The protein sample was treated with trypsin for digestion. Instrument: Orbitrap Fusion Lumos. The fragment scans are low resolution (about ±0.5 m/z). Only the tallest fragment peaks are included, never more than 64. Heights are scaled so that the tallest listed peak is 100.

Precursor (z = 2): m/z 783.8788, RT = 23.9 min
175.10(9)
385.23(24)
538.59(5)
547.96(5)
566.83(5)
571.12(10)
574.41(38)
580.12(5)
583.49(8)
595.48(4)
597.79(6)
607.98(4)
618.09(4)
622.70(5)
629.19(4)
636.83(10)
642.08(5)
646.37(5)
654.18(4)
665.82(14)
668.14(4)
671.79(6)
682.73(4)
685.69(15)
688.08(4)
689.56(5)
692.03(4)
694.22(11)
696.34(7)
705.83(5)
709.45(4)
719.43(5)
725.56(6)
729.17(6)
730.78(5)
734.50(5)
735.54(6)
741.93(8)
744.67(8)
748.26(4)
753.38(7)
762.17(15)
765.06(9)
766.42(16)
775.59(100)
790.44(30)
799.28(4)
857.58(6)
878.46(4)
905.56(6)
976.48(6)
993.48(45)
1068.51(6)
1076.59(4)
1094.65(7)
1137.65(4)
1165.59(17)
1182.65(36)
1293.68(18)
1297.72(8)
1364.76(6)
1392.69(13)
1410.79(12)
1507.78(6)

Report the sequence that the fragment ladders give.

Precursor record: m/z 783.8788 | charge 2+ | neutral mass 1565.743 Da.

In the y series, reading runs from the C-terminus and begins at water plus a proton (19.018):
y1 175.10: +156.08 = R
y 574.41: +399.31 = an unread stretch
y 689.56: +115.15 = D
y 790.44: +100.88 = T
y 905.56: +115.12 = D
y 1068.51: +162.95 = Y
y 1182.65: +114.14 = N
y 1297.72: +115.07 = D
y 1410.79: +113.07 = L/I
Gap from the last y ion to MH+: 155.96 = R

b ladder as read from the N-terminus, with a proton (1.007) as the base:
b 385.23: +384.22 = an unread stretch
b 878.46: +493.23 = an unread stretch
b 993.48: +115.02 = D
b 1094.65: +101.17 = T
b 1165.59: +70.94 = A
b 1293.68: +128.09 = K/Q
b 1392.69: +99.01 = V
Whole peptide (MH+, less water) minus the last b ion: 156.05 = R

For the matched peptide, RLDNYDTDTAQVR, the calculated mass is 1565.743 Da. The steps do not tell L from I or K from Q, so the letters chosen there are not shown by the ladders.

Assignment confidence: 99%
Peak labels: 175.10 -> y1, 574.41 -> y5, 689.56 -> y6, 790.44 -> y7, 905.56 -> y8, 1068.51 -> y9, 1182.65 -> y10, 1297.72 -> y11, 1410.79 -> y12, 705.83 -> y12 2+, 385.23 -> b3, 878.46 -> b7, 993.48 -> b8, 1094.65 -> b9, 1165.59 -> b10, 1293.68 -> b11, 1392.69 -> b12, 976.48 -> b8-NH3, 1076.59 -> b9-H2O, 1137.65 -> a10, 1364.76 -> a12